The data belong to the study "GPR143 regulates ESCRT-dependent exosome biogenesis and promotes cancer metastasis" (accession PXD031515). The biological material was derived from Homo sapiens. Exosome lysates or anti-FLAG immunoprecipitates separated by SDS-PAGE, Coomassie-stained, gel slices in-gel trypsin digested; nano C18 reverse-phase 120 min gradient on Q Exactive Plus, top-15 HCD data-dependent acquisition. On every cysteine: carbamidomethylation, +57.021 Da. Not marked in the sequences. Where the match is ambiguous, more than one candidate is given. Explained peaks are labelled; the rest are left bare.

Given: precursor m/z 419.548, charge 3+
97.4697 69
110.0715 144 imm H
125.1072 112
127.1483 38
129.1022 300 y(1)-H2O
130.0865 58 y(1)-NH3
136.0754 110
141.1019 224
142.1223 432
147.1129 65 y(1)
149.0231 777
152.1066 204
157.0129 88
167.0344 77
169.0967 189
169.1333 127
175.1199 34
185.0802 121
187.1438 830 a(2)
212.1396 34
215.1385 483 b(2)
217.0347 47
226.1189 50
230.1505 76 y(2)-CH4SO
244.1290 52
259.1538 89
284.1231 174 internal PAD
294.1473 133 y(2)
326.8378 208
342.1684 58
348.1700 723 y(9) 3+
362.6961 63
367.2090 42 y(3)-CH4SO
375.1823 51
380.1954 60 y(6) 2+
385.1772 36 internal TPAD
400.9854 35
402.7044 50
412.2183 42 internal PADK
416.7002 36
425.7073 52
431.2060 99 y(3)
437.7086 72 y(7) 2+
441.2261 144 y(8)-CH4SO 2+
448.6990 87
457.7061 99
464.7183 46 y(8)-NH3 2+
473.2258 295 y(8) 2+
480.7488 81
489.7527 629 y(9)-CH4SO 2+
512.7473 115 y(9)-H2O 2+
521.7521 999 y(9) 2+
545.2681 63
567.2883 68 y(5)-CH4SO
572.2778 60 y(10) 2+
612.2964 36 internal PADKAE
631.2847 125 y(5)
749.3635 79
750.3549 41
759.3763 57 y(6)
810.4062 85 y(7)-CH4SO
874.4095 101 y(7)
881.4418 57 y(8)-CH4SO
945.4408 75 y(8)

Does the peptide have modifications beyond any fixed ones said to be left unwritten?
Yes. Reportable: oxidation on M10.

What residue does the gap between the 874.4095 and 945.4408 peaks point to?
Delta = 71.0313; match: alanine (A) (residue mass 71.0371).

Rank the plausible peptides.
LTPADKAEHM[+15.9949]K
Match confidence: confident